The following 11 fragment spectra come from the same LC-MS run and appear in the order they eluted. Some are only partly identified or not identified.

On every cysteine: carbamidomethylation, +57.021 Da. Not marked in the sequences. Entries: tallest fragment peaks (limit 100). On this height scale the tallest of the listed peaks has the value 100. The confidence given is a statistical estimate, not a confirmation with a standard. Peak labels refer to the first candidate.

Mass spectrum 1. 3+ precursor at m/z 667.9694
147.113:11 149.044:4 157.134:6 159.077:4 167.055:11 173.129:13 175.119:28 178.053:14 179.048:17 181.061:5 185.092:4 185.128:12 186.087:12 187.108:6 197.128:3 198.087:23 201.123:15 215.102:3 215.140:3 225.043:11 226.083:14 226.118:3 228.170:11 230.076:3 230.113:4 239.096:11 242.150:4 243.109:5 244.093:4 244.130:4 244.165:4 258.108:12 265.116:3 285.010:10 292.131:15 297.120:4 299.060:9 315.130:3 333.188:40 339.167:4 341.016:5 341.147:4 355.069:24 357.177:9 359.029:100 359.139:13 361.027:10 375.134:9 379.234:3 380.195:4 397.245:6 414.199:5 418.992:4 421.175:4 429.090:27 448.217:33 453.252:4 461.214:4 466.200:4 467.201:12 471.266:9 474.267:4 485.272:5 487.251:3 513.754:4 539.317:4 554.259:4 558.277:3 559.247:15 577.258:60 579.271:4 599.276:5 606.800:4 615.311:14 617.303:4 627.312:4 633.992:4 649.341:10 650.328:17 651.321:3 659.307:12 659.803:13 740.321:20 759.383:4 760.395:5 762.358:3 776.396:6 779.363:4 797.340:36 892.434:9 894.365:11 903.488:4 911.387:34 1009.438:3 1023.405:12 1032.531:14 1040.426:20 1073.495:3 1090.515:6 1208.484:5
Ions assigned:
- y1, 175.119
- b2, 228.170
- int. GQE-H2O, 297.120
- int. GQE, 315.130
- y3, 333.188
- int. QEY, 421.175
- y4, 448.217
- b4, 485.272
- y5-H2O, 559.247
- y5, 577.258
- y6, 740.321
- b6, 776.396
- y7, 797.340
- y8-NH3, 894.365
- y8, 911.387
- y9-NH3, 1023.405
- y9, 1040.426
- b9-NH3, 1073.495
- b9, 1090.515
- y11-NH3, 1208.484
Best match: VKQEYQGQENGYEDGTR picked at isotope +1
Assignment confidence: 0.99
Modifications: none
Bond coverage: 11 of 16
Observed mass: 2000.886 Da (M+1 peak)
Order not fixed by the main ion series: V1-K2, Q3-E4, Y5-Q6, G7-Q8, G15-T16

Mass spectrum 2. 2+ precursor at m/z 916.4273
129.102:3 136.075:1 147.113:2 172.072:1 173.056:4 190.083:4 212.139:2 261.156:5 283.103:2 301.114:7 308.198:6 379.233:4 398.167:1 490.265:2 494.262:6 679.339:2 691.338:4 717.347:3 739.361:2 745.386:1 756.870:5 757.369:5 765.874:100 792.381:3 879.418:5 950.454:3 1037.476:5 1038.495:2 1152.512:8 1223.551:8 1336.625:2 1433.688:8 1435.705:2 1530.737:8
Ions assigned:
- y1-H2O, 129.102
- y1, 147.113
- b2, 173.056
- y2, 261.156
- b3-H2O, 283.103
- b3, 301.114
- int. PPL, 308.198
- int. PPLA, 379.233
- b4, 398.167
- y4, 490.265
- int. PPLAD, 494.262
- b7, 679.339
- y6, 691.338
- y14++, 717.347
- y15-H2O++, 756.870
- y15-H2O++ 13C, 757.369
- y15++, 765.874
- y7, 792.381
- y8, 879.418
- y9, 950.454
- y10, 1037.476
- y11, 1152.512
- y12, 1223.551
- y13, 1336.625
- y14, 1433.688
- y15, 1530.737
Best match: DGQPPLADSASTSNTQNK picked at isotope +1
Assignment confidence: 0.99
Modifications: none
Bond coverage: 14 of 17
Observed mass: 1830.840 Da (M+1 peak)
Order not fixed by the main ion series: D1-G2, S13-N14, T15-Q16

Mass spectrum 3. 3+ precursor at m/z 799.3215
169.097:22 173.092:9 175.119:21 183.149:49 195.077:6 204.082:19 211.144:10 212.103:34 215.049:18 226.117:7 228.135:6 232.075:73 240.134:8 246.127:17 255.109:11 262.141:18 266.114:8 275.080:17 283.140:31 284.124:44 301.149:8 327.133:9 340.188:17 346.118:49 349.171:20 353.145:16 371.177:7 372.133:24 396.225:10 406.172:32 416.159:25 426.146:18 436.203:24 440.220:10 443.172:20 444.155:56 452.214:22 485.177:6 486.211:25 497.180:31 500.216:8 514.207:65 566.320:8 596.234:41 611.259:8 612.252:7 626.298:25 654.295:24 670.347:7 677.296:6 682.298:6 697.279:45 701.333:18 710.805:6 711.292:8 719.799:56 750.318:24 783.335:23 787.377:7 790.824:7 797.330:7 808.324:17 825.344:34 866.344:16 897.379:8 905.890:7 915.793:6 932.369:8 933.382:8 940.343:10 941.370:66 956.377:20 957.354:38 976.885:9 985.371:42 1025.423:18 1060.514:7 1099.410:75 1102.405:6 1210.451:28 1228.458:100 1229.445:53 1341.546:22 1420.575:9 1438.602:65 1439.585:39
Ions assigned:
- int. PA, 169.097
- int. PI-CO, 183.149
- a2, 204.082
- int. PI, 211.144
- int. NP, 212.103
- b2, 232.075
- int. APA, 240.134
- y2, 262.141
- int. CN, 275.080
- int. NPA, 283.140
- int. PAD, 284.124
- int. PIE, 340.188
- b3, 346.118
- y3, 349.171
- int. CPI, 371.177
- int. CNP, 372.133
- b4-NH3, 426.146
- y4, 436.203
- b4, 443.172
- int. PADC, 444.155
- int. PAPAD, 452.214
- a5, 486.211
- b5-NH3, 497.180
- int. CPIE, 500.216
- b5, 514.207
- y5, 596.234
- b6, 611.259
- int. PADCPI, 654.295
- b7, 682.298
- y6, 697.279
- y12-H2O++, 710.805
- y12-NH3++, 711.292
- y12++, 719.799
- b8, 797.330
- y7-NH3, 808.324
- y7, 825.344
- y16-H2O++, 932.369
- b9-NH3, 940.343
- y16++, 941.370
- b9, 957.354
- y17++, 976.885
- y8, 985.371
- y18++, 1025.423
- y9, 1099.410
- y10-H2O, 1210.451
- y10, 1228.458
- y11, 1341.546
- y12-H2O, 1420.575
- y12, 1438.602
Best match: ACNPAPADCPIENCQTCSSDK picked at isotope +1
Assignment confidence: 0.99
Modifications: only the fixed ones
Bond coverage: 18 of 20
Observed mass: 2394.943 Da (M+1 peak)
Order not fixed by the main ion series: A1-C2, D20-K21

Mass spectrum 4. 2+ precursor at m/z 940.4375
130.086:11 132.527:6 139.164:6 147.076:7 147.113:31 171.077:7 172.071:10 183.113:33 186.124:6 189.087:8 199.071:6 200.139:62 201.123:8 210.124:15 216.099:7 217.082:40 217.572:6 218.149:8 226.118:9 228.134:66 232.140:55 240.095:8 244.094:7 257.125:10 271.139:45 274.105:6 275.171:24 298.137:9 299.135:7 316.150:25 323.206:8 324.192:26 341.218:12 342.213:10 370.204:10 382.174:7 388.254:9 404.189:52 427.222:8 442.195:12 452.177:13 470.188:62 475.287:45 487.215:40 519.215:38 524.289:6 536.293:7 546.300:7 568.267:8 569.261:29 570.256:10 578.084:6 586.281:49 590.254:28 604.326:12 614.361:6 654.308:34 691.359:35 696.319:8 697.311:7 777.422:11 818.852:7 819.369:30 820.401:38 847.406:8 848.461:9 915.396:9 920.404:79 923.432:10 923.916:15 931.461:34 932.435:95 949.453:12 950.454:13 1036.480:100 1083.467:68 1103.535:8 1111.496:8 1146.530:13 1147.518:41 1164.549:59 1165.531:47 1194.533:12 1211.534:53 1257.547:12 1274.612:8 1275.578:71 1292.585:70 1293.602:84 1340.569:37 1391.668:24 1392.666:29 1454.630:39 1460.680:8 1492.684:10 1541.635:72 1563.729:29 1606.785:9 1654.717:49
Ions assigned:
- y1-NH3, 130.086
- y1, 147.113
- a2, 189.087
- b2-H2O, 199.071
- int. GGT, 216.099
- b2, 217.082
- int. EGG, 244.094
- int. VGN, 271.139
- int. SEG, 274.105
- b3-H2O, 298.137
- b3, 316.150
- b5-NH3, 470.188
- y5, 475.287
- b5, 487.215
- b6-H2O, 568.267
- b6-NH3, 569.261
- b6, 586.281
- y6, 604.326
- y7, 691.359
- b7-H2O, 696.319
- b7-NH3, 697.311
- y8, 820.401
- y9-NH3, 932.435
- y9, 949.453
- y9 13C, 950.454
- y10, 1036.480
- y11-H2O, 1146.530
- y11-NH3, 1147.518
- y11, 1164.549
- y12-NH3, 1275.578
- y12, 1292.585
- y13, 1391.668
- y13 13C, 1392.666
Best match: TDVGNVQQSEESEGGTLK picked at isotope +2
Assignment confidence: 0.90
Modifications: none
Bond coverage: 12 of 17
Observed mass: 1878.860 Da (M+2 peak)
Order not fixed by the main ion series: T1-D2, G4-N5, G14-L17

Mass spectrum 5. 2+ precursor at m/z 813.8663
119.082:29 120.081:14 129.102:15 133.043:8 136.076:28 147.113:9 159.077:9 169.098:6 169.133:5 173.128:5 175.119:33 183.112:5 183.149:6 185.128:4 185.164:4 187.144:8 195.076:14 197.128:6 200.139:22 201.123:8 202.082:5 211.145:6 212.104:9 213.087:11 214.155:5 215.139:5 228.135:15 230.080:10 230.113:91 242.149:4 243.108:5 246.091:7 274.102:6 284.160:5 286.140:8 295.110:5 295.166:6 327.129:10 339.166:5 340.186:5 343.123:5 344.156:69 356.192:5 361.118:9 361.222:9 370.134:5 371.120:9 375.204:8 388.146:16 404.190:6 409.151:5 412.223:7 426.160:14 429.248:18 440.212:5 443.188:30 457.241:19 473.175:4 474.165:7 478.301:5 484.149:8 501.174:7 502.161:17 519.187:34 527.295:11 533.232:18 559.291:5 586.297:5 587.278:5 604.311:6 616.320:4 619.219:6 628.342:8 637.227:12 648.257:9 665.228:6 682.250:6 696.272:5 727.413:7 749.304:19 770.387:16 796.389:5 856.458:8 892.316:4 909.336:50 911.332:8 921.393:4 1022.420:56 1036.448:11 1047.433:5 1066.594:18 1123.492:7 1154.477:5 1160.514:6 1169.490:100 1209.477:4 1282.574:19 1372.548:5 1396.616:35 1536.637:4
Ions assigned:
- immonium F, 120.081
- immonium C(cam), 133.043
- y1, 175.119
- int. NI-CO, 200.139
- b2-H2O, 212.104
- b2-NH3, 213.087
- int. NI, 228.135
- b2, 230.113
- int. QN, 243.108
- b3-NH3, 327.129
- b3, 344.156
- int. QNI, 356.192
- int. NIF, 375.204
- y3, 404.190
- a4, 429.248
- b4-NH3, 440.212
- b4, 457.241
- y4, 533.232
- b5-H2O, 586.297
- b5-NH3, 587.278
- b5, 604.311
- y5, 648.257
- y6, 749.304
- y7-NH3, 892.316
- y7, 909.336
- y8, 1022.420
- y9, 1169.490
- y10, 1282.574
- y11, 1396.616
Best match: TQNIFLCTDENDR picked at isotope +1
Assignment confidence: 0.99
Modifications: only the fixed ones
Bond coverage: 10 of 12
Observed mass: 1625.718 Da (M+1 peak)
Order not fixed by the main ion series: T1-Q2, N11-D12

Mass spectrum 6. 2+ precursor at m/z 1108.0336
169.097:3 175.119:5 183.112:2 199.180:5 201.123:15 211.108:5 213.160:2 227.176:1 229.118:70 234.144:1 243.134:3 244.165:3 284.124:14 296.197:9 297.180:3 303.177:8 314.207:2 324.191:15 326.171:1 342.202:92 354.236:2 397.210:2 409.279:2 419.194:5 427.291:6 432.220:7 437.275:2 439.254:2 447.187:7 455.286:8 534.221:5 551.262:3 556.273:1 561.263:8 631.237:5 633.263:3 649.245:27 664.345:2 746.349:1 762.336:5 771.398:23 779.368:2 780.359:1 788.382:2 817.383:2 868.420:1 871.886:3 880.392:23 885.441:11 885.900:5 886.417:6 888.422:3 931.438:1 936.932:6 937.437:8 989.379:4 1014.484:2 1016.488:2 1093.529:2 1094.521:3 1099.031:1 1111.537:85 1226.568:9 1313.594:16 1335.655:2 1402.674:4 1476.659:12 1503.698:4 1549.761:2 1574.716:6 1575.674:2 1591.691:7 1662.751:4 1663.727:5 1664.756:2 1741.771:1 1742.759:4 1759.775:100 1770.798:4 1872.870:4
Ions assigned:
- int. PA, 169.097
- y1, 175.119
- int. II-CO, 199.180
- a2, 201.123
- b2-H2O, 211.108
- int. VI, 213.160
- int. II, 227.176
- b2, 229.118
- int. IE, 243.134
- int. PAD, 284.124
- y2, 303.177
- a3, 314.207
- b3-H2O, 324.191
- b3, 342.202
- int. IPAD, 397.210
- a4, 427.291
- y3, 432.220
- b4-H2O, 437.275
- int. PADY, 447.187
- b4, 455.286
- int. PADYS, 534.221
- y9++, 556.273
- y4, 561.263
- int. PADYSD, 649.245
- y6, 771.398
- y7-NH3, 868.420
- y15-NH3++, 871.886
- y15++, 880.392
- y7, 885.441
- y16++, 936.932
- y16++ 13C, 937.437
- y8, 1014.484
- y9-H2O, 1093.529
- y9, 1111.537
- y10, 1226.568
- y11, 1313.594
- y12, 1476.659
- y13, 1591.691
- y15-H2O, 1741.771
- y15-NH3, 1742.759
- y15, 1759.775
- y16, 1872.870
Best match: EVIIPADYSDPENPIEEQR picked at isotope +1
Assignment confidence: 0.99
Modifications: none
Bond coverage: 15 of 18
Observed mass: 2214.053 Da (M+1 peak)
Order not fixed by the main ion series: E1-V2, P5-A6, P14-I15

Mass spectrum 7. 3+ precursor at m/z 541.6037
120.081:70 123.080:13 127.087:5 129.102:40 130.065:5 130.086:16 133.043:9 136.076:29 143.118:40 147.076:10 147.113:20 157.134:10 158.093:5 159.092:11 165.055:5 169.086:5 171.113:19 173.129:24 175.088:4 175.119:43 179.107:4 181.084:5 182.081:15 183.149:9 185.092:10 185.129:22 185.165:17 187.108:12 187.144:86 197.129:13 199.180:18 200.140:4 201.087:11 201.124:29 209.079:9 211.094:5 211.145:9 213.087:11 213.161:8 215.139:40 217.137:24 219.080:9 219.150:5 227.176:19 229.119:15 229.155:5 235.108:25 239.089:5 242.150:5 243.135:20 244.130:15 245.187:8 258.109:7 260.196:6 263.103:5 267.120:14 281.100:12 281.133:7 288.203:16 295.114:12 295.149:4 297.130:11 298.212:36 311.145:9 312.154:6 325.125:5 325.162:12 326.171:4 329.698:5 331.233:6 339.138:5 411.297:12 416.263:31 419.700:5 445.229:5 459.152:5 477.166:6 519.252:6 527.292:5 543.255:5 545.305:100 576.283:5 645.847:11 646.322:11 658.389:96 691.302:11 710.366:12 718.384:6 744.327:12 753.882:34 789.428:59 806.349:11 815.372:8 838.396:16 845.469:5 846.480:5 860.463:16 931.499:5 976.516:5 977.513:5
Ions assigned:
- y1-NH3, 158.093
- y1, 175.119
- a2, 187.144
- b2-H2O, 197.129
- b2, 215.139
- int. DAA, 258.109
- y2, 288.203
- b3-H2O, 326.171
- y5++, 329.698
- y3, 416.263
- b4, 445.229
- int. ETMD, 477.166
- y4-H2O, 527.292
- y4, 545.305
- y5, 658.389
- b6, 691.302
- b7-H2O, 744.327
- y6, 789.428
- y7, 860.463
- y8, 931.499
Best match: TIETMDAAMLEQLR picked at isotope +1
Assignment confidence: 0.99
Modifications: none
Bond coverage: 10 of 13
Observed mass: 1621.789 Da (M+1 peak)
Order not fixed by the main ion series: T1-I2, E3-T4, M5-D6

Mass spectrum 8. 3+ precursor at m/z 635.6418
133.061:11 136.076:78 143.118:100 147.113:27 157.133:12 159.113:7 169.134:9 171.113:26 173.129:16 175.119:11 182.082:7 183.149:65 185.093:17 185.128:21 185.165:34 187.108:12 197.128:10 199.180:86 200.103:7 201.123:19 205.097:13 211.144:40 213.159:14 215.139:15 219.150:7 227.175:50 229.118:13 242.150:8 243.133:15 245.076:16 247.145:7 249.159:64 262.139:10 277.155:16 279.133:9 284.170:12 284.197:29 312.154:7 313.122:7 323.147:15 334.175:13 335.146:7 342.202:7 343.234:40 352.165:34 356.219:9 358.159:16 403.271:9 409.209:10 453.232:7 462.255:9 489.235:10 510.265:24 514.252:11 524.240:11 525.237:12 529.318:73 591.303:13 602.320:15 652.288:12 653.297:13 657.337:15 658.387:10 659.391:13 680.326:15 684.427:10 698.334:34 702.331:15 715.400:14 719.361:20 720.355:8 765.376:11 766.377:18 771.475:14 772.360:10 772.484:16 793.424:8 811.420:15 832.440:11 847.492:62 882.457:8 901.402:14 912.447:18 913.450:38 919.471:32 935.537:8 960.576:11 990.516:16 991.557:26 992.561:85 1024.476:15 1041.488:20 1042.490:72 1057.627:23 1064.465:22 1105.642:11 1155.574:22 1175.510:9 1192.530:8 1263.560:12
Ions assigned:
- immonium Y, 136.076
- a2, 143.118
- y1, 147.113
- b2, 171.113
- y2, 284.170
- y4, 510.265
- y5, 657.337
- y6, 772.360
- y7, 901.402
- y8, 1064.465
- y9, 1192.530
- y10, 1263.560
Best match: GIEDILAQYEDFPEHK picked at isotope +1
Assignment confidence: 0.99
Modifications: none
Bond coverage: 10 of 15
Observed mass: 1903.904 Da (M+1 peak)
Order not fixed by the main ion series: G1-I2, E3-L6, P13-E14

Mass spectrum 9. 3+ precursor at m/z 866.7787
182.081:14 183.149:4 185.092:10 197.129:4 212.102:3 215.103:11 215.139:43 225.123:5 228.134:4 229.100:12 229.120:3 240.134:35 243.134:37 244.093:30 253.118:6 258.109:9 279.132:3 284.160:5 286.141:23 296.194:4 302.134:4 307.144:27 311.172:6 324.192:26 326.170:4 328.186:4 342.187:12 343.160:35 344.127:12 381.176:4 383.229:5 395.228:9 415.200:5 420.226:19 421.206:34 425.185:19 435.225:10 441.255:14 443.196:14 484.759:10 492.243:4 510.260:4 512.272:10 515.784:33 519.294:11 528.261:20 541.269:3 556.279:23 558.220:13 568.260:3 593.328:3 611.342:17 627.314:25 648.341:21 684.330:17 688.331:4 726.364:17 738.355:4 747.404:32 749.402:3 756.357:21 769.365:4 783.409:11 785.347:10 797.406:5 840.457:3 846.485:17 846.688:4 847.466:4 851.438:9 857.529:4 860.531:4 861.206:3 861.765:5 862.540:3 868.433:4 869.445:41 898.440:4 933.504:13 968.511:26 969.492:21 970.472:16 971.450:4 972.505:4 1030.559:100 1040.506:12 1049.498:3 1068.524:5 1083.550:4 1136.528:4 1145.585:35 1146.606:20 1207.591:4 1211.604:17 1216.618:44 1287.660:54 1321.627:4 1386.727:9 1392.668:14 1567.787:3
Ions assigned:
- int. PS, 185.092
- int. VD, 215.103
- a2, 215.139
- b2-H2O, 225.123
- int. QV, 228.134
- int. PM, 229.100
- int. VE, 229.120
- b2, 243.134
- int. DQ, 244.093
- int. AAD, 258.109
- int. PSV, 284.160
- int. VAD, 286.141
- y2, 307.144
- b3-H2O, 324.192
- int. LVD, 328.186
- int. PML, 342.187
- int. VDQ, 343.160
- int. DPM, 344.127
- int. PSVV, 383.229
- b4-H2O, 395.228
- y3, 420.226
- int. PMLV, 441.255
- b5-H2O, 510.260
- int. PSVVE, 512.272
- y9++, 515.784
- y4, 519.294
- b5, 528.261
- int. PMLVD, 556.279
- int. PSVVEV, 611.342
- y5, 648.341
- b7-H2O, 738.355
- y6, 747.404
- b7, 756.357
- y7, 846.485
- b8-H2O, 851.438
- b8, 869.445
- y8, 933.504
- b9, 968.511
- y9, 1030.559
- b10, 1083.550
- y10, 1145.585
- b11, 1211.604
- y11, 1216.618
- y12, 1287.660
- y13, 1386.727
- b15, 1567.787
Best match: EIVADPMLVDQVAADPSVVEVICK picked at isotope +1
Assignment confidence: 0.99
Modifications: only the fixed ones
Bond coverage: 18 of 23
Observed mass: 2597.314 Da (M+1 peak)
Order not fixed by the main ion series: E1-I2, V3-D5, P6-M7, C23-K24

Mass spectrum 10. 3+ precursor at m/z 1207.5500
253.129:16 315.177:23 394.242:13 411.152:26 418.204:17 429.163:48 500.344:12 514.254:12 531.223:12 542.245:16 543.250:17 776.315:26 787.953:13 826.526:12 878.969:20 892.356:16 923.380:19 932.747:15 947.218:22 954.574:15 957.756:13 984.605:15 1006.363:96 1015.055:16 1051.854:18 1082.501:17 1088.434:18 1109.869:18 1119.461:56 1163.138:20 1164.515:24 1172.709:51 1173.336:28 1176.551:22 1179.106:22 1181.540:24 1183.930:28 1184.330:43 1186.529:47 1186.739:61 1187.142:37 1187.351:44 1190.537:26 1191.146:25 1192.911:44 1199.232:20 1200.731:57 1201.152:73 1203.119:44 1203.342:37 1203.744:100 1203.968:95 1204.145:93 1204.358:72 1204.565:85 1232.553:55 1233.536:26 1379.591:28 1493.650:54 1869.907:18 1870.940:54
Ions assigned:
- y4, 418.204
- y7, 776.315
- y9, 1006.363
- y10, 1119.461
- y11, 1232.553
- y12, 1379.591
- y13, 1493.650
Best match: IAMDNVLGTSTYSGAALDGTWNFLIDDNEDGDAR picked at isotope +3
Assignment confidence: 0.55
Alternative assignments: IAMDN[+0.9840]VLGTSTYSGAALDGTWNFLIDDNEDGDAR picked at isotope +2 (0.05)
Deamidation and a 13C precursor both add about 1 Da.
Observed mass: 3619.628 Da (M+3 peak)

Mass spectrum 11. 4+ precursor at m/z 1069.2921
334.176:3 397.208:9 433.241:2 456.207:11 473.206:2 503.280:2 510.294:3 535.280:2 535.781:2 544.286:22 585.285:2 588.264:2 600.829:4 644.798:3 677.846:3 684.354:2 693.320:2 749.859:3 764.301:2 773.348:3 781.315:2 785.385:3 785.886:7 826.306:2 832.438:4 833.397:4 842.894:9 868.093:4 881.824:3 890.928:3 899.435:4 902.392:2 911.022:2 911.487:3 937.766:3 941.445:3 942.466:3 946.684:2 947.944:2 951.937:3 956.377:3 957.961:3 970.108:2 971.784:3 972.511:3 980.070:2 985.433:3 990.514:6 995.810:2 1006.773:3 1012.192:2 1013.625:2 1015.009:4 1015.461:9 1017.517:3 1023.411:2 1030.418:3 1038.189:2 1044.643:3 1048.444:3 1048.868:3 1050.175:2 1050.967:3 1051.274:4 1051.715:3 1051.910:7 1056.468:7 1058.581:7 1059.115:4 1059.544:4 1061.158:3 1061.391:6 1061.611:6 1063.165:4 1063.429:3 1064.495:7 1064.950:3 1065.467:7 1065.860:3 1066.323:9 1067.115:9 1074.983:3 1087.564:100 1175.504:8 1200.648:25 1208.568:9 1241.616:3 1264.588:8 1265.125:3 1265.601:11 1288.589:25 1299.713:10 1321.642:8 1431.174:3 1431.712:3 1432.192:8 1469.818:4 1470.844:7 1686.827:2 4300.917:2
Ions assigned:
- int. LYG, 334.176
- int. PLAD, 397.208
- int. YGLV, 433.241
- b4, 456.207
- y4, 503.280
- int. PLADI, 510.294
- y10-H2O++, 535.280
- y10-NH3++, 535.781
- y10++, 544.286
- int. PGTTDL, 585.285
- b10++, 588.264
- y11++, 600.829
- b11++, 644.798
- b12++, 693.320
- b13++, 749.859
- b7, 773.348
- b14++, 785.385
- b14++ 13C, 785.886
- y7, 832.438
- b15++, 842.894
- b16-NH3++, 890.928
- b16++, 899.435
- b8, 902.392
- y9-H2O, 972.511
- y9, 990.514
- b9, 1015.461
- y10, 1087.564
- b10, 1175.504
- y11, 1200.648
- b23++, 1264.588
- b11, 1288.589
- y12, 1299.713
- b26++, 1431.174
- y14, 1469.818
Best match: KDPDPGYELCLPLADISDDTQALLYGLVIPGTTDLVQEK picked at isotope +1
Assignment confidence: 0.99
Modifications: only the fixed ones
Bond coverage: 20 of 38
Observed mass: 4273.139 Da (M+1 peak)
Order not fixed by the main ion series: K1-D4, P5-Y7, S17-L23, L24-Y25, G31-T32, T33-L35, V36-K39

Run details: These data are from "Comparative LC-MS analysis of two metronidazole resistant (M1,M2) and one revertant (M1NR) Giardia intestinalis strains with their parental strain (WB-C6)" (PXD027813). Species of origin: Giardia lamblia ATCC 50803. Trophozoites grown to 80% confluence in TYI-S-33, PBS-washed pellets lysed in octyl glucopyranoside/6 M urea, reduced, alkylated, on-filter trypsin digest; label-free 150 min C18 reversed-phase gradient on Q Exactive Plus Orbitrap. Experimental condition: material: trophozoite cells; medium: TYI-S-33; strain: WB-C6; genotype: parental, metronidazole sensitive. Protease: trypsin. Instrument: Q Exactive Plus (fragmentation by HCD).